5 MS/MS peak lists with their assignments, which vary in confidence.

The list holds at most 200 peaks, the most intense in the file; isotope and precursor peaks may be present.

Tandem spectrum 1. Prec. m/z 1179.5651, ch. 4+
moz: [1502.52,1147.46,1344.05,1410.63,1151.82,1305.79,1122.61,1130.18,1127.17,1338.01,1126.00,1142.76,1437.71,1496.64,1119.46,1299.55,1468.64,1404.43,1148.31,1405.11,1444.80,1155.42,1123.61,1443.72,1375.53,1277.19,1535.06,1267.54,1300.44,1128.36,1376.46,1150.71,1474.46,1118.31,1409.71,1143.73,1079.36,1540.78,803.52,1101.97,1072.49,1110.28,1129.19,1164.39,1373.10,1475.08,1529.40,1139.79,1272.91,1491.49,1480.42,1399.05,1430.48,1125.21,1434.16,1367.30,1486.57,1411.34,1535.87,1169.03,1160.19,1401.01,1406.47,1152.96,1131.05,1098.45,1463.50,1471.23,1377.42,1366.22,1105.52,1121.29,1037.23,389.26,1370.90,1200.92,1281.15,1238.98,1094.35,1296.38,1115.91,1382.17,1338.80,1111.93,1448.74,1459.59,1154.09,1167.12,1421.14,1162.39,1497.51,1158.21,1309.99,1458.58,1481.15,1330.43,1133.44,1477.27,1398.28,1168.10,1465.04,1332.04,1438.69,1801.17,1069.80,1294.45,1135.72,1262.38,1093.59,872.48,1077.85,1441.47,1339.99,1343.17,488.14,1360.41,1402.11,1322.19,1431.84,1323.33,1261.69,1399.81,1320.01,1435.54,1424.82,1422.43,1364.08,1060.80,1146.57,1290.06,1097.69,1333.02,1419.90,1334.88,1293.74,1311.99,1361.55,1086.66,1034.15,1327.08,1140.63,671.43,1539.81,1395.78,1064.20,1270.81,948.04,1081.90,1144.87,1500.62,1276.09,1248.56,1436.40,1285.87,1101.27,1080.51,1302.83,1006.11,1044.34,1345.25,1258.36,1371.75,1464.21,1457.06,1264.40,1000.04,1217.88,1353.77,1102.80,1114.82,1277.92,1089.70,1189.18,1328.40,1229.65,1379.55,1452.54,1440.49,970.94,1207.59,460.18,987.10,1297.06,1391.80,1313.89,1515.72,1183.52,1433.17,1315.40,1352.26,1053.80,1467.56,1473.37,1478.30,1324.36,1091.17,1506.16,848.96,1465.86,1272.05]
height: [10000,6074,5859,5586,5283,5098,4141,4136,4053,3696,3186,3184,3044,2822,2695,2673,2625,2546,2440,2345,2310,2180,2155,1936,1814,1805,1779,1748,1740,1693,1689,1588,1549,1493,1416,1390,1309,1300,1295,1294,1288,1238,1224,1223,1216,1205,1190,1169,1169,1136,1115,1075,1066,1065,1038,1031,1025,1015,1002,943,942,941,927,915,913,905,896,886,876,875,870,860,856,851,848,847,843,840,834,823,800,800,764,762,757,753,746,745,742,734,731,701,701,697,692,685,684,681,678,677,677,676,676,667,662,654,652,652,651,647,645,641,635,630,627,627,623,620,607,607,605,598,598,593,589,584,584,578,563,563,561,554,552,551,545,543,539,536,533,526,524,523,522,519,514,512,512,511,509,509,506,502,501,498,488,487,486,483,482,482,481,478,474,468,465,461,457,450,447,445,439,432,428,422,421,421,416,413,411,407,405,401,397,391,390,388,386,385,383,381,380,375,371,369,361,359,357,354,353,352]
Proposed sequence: unidentified

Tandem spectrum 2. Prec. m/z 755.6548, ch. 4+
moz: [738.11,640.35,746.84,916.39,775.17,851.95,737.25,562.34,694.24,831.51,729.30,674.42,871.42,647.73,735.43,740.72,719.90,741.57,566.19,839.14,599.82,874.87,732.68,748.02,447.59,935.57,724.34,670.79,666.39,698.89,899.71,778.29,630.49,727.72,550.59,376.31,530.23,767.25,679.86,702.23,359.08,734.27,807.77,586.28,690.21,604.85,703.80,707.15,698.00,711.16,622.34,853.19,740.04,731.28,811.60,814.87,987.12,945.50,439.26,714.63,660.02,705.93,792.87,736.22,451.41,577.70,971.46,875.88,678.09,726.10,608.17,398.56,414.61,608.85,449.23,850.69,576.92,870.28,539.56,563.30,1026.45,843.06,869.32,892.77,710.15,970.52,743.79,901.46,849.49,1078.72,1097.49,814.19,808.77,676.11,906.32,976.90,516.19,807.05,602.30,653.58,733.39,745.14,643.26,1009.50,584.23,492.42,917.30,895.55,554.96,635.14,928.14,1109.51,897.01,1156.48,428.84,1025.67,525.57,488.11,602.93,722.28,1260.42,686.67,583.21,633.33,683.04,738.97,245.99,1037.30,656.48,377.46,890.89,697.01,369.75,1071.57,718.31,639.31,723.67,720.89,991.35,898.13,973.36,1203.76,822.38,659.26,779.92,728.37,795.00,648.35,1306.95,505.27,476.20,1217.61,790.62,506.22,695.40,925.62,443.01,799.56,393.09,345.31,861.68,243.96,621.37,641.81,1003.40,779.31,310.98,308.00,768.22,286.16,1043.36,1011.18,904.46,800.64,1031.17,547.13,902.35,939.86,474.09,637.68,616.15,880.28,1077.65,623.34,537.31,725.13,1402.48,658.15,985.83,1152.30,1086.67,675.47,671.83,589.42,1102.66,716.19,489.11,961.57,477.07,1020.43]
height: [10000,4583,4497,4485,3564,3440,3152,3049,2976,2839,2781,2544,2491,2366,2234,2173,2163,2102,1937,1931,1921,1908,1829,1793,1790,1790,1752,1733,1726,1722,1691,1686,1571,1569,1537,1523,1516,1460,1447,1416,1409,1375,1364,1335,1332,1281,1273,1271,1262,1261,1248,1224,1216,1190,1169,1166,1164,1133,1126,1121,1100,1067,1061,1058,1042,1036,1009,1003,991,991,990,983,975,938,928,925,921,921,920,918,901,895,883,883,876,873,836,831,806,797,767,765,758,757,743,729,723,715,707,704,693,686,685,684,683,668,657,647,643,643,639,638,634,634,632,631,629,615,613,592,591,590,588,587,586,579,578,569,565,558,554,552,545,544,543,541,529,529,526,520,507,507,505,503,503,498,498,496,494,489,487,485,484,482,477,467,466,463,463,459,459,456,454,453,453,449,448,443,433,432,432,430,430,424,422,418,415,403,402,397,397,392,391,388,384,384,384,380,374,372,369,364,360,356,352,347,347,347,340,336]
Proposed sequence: not identified

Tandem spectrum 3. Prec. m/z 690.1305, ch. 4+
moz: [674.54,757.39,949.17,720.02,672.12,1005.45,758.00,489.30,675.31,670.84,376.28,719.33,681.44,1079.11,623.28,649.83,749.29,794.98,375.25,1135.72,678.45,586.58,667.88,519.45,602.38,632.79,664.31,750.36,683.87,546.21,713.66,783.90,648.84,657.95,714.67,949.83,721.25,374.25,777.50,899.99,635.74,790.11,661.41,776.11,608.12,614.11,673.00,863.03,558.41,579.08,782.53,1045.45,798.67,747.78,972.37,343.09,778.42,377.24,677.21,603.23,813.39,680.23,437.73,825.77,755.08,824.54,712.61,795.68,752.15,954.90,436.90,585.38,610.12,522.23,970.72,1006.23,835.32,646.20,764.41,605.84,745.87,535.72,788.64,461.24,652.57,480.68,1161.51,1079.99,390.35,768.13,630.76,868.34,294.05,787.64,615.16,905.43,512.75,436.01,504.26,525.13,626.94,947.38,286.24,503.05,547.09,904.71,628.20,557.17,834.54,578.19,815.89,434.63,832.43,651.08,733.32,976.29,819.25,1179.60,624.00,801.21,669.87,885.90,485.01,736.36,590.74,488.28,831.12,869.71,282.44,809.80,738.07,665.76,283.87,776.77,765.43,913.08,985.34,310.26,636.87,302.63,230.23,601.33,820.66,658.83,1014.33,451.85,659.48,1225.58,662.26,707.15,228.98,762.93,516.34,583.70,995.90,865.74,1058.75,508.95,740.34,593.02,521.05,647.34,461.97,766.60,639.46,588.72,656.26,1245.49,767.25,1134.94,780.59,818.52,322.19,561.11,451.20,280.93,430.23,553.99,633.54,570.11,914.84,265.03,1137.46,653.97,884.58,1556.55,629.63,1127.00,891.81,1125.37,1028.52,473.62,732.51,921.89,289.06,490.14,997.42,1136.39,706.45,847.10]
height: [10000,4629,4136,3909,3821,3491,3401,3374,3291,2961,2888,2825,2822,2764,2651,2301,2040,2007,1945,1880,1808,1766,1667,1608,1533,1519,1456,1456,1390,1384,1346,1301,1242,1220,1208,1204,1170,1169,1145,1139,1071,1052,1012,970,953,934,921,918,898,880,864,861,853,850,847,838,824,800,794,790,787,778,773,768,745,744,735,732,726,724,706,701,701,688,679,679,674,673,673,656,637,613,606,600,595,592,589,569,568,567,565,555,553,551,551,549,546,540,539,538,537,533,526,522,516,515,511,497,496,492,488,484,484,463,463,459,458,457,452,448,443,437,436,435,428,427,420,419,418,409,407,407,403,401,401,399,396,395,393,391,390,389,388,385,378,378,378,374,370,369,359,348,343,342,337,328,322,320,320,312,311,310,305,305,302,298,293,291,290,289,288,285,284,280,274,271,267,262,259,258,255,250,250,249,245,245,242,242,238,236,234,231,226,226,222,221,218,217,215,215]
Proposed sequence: no reliable match

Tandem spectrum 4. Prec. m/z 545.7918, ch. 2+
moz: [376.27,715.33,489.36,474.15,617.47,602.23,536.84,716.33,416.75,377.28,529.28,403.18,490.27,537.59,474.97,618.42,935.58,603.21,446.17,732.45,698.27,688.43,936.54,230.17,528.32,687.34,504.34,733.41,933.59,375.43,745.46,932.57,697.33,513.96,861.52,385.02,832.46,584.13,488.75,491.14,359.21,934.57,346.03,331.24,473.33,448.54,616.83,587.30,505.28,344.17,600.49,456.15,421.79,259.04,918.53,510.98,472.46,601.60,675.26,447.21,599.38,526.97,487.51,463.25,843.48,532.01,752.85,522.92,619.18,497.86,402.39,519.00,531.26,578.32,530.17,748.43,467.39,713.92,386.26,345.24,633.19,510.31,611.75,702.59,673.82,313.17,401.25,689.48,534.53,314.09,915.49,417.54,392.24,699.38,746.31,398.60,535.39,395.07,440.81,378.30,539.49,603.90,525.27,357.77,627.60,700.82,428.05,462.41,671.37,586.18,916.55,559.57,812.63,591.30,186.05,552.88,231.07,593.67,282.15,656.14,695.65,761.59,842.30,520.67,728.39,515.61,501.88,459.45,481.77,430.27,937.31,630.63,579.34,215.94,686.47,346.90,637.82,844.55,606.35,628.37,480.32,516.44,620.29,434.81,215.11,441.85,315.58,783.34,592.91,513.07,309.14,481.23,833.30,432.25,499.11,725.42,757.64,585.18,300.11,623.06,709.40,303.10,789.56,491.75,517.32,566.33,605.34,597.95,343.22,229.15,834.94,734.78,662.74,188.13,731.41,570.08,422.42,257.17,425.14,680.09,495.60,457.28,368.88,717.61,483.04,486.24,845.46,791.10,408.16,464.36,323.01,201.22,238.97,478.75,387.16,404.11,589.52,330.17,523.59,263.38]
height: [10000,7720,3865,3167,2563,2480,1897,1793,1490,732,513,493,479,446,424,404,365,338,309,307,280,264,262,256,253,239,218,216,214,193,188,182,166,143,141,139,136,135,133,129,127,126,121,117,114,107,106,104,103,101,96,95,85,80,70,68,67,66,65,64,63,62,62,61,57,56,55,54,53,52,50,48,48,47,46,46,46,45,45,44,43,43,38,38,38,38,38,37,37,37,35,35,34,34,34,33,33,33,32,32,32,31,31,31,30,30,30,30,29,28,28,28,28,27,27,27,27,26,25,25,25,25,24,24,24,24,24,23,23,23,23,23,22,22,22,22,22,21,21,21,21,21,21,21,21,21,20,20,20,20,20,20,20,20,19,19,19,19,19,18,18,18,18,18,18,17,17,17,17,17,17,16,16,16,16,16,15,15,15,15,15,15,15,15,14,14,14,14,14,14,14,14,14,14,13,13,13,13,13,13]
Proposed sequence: [TMT6plex]-M[Oxidation]PEELAR
ID confidence: 20%
Also possible: [TMT6plex]-M[Oxidation]PEEIAR, probability 20%
These differ only by I and L, which have the same mass.
Peak labels for the leading candidate: b2 at 474.15, y5 at 617.47, p-H2O++ at 536.84, b2 isotope at 474.97, y5 isotope at 618.42, a2 at 446.17, b4 at 732.45

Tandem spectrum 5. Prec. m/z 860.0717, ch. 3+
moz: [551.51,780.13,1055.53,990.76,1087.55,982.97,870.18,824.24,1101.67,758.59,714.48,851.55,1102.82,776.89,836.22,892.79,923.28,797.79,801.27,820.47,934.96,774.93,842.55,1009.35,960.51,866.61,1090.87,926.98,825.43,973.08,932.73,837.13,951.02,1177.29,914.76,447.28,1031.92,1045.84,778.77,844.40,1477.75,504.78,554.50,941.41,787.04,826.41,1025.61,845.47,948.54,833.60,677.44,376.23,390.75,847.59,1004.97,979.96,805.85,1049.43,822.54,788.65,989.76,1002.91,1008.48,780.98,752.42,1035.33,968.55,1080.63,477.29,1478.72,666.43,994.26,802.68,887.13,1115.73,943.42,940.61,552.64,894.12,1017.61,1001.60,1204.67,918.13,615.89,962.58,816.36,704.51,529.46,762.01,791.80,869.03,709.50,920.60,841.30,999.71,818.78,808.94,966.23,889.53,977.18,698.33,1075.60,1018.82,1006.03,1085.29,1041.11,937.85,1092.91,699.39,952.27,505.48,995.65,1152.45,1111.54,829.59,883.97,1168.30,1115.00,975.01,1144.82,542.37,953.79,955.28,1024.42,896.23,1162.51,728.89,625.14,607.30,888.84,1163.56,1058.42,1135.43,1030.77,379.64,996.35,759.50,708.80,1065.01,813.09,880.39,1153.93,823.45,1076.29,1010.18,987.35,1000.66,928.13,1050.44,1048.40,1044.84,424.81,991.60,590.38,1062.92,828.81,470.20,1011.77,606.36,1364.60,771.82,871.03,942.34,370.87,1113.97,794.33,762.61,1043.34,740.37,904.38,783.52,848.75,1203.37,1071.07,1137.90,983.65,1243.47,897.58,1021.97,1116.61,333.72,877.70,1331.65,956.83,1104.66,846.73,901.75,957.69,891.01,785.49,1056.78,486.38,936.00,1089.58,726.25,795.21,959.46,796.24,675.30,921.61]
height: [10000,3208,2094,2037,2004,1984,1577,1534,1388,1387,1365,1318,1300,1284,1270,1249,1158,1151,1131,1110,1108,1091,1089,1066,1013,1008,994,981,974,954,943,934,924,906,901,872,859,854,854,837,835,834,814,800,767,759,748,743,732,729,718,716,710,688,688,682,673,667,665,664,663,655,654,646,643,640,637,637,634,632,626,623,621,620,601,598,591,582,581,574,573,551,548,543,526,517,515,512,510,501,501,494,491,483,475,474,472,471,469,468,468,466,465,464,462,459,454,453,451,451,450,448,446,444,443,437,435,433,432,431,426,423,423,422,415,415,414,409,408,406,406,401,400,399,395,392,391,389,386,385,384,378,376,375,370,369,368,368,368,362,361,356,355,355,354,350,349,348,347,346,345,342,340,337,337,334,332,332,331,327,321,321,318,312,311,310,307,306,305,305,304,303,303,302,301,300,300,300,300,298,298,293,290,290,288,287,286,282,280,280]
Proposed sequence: none found

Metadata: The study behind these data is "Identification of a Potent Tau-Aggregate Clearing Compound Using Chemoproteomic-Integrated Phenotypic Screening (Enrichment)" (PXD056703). Species of origin: Homo sapiens. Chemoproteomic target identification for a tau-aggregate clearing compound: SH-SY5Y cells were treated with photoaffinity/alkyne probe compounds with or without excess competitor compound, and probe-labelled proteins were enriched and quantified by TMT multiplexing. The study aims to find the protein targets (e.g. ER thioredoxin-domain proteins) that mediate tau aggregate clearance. Conditions of this sample: strain: SH-SY5Y; material: cell lysate; extract: streptavidin enrichment of probe-labelled proteins. Digestion of the proteins employed trypsin. Recorded with CID fragmentation (instrument: Orbitrap Fusion Lumos). Fragment m/z values are accurate only to about 0.5.